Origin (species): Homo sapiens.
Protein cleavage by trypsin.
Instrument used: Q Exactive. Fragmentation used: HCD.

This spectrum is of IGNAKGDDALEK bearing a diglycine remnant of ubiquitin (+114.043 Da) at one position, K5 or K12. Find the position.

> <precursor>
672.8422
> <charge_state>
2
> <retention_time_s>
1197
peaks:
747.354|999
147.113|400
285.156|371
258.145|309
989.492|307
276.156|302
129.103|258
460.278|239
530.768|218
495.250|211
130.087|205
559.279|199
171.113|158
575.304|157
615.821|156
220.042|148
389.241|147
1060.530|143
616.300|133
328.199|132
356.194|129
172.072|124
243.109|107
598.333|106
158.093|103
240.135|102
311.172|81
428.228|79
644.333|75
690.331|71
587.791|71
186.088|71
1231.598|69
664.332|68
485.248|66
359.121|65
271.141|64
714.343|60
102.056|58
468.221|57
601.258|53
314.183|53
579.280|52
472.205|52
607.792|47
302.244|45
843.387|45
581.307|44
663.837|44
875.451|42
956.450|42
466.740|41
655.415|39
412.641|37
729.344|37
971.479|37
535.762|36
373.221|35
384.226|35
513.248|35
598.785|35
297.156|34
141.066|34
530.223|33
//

K5 is the site: IGNAK(+114.04)GDDALEK. For y1 at 147.113, y2 at 276.156 and y7 at 747.354, K5 gives a match and placement on K12 gives none.

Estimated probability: 99%
Peak annotations: immonium E 102.056, y1-H2O 129.103, y1-NH3 130.087, y1 147.113, int. NA-CO 158.093, b2 171.113, int. GN 172.072, int. NA 186.088, int. GNA 243.109, y2-H2O 258.145, y2 276.156, b3 285.156, int. AK(+114.04) 314.183, a4 328.199, b4 356.194, int. GDDA 359.121, y3 389.241, int. NAK(+114.04) 428.228, y4 460.278, int. GNAK(+114.04) 485.248, y8^2 495.250, int. K(+114.04)GDD 530.223, y9^2 530.768, y5 575.304, y10-NH3^2 579.280, b5-NH3 581.307, y10^2 587.791, b5 598.333, y11-NH3^2 607.792, y11^2 616.300, p-H2O^2 663.837, p-NH3^2 664.332, y6 690.331, y7-H2O 729.344, y7 747.354, b9 956.450, y8-H2O 971.479, y8 989.492, y9 1060.530, y11 1231.598